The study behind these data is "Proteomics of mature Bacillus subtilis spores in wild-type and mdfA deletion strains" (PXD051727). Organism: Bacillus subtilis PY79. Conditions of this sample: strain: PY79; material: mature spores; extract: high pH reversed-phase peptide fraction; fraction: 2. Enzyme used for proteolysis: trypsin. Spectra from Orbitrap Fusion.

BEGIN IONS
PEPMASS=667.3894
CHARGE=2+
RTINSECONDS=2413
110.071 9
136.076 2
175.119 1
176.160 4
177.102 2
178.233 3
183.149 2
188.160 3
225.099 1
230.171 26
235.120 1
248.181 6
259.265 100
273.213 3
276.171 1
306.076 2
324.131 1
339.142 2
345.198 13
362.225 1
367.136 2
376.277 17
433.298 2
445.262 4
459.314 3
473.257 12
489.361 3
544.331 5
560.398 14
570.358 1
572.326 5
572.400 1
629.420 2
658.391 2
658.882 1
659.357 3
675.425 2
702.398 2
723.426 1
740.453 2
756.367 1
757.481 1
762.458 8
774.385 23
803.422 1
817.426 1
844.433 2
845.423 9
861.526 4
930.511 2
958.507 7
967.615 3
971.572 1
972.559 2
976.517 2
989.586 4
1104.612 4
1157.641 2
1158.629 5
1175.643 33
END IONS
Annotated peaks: 376.28 = y1+, 489.36 = y2+, 560.40 = y3+, 675.43 = y4+, 762.46 = y5+, 861.53 = y6+, 989.59 = y7+, 345.20 = b1+, 473.26 = b2+, 572.33 = b3+, 659.36 = b4+, 774.39 = b5+, 845.42 = b6+, 958.51 = b7+, 971.57 = y7-H2O+, 972.56 = y7-NH3+, 756.37 = b5-H2O+, 445.26 = a2+, 544.33 = a3+, 817.43 = a6+, 930.51 = a7+, 658.39 = p-H2O++, 658.88 = p-NH3++, 230.17 = cleaved tag
Best candidate: (tmt)-DQVSDALK(tmt)
Chance of being right: 0.99
Alternatives: none close
PTMs: a TMT 6/10/11-plex tag on the N-terminus and a TMT 6/10/11-plex tag on K8 | Formula: C52[13C]8H102N12[15N]2O19 | Calculated monoisotopic mass: 1332.7655 Da | Bond coverage: 7 of 7 | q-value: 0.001 | Source protein: Stage IV sporulation protein A (spoIVA, P35149) | Location: 351-358 | Taxon: Bacillus subtilis | Neutral mass: 1332.764 Da | Specificity: one end was not made by the enzyme